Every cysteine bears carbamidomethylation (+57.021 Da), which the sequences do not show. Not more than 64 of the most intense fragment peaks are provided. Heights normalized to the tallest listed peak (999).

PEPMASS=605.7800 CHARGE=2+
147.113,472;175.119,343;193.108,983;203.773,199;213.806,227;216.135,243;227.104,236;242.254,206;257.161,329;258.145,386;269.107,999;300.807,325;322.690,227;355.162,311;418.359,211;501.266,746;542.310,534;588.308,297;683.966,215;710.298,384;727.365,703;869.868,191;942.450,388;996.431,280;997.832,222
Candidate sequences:
1. HMSQPEPEQK, probability 0.90
Modified residues: none | Molecular formula: C50H79N15O18S | Theoretical neutral mass: 1209.5448 Da | Error: +0.5 ppm | Backbone bonds with an ion: 4 of 9 | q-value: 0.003 | Source protein: Apoptotic chromatin condensation inducer in the nucleus (Acin1, E9PST5) | Location: 709-718 | Organism: Rattus norvegicus
Peak labels: 147.113 [y1+], 227.104 [internal-PE], 257.161 [y2-H2O+], 258.145 [y2-NH3+], 269.107 [b2+], 355.162 [internal-QPE], 501.266 [y4+], 710.298 [b6+], 727.365 [y6+], 942.450 [y8+]

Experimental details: Taxonomy: Rattus norvegicus. Sample conditions: strain: Sprague-Dawley; material: liver; treatment: none (standard diet alone); dose: 0 mg/kg body weight; medium: standard diet; time: 12 weeks. The proteins underwent trypsin digestion. The fragmentation method was HCD, and the measurements were made on Q Exactive.